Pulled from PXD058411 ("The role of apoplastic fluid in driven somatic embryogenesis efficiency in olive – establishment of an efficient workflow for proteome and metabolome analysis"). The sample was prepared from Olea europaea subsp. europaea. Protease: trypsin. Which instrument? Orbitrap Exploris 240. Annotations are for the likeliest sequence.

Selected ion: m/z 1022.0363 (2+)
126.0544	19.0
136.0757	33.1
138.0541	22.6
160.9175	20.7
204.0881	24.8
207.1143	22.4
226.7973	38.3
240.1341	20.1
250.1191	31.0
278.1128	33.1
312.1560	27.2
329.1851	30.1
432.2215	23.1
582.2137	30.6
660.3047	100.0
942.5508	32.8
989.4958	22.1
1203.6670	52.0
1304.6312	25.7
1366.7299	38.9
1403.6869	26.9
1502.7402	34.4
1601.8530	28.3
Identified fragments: 240.1341 (b3-H2O); 329.1851 (b4); 989.4958 (y9); 1304.6312 (y12); 1403.6869 (y13); 1502.7402 (y14); 1601.8530 (y15)
Rank 1: LGSAIVVVSDLIDEDSSPVK
Match confidence: probable, 90%
Other contenders: none found
Calculated mass: 2042.0783 Da | Error: -9.9 ppm | Backbone bonds with an ion: 6 of 19 | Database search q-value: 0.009 | Source protein: Lactoylglutathione lyase glyoxalase I family (OLEA9_A080498, A0A8S0QBF4) | Protein's organism: Olea europaea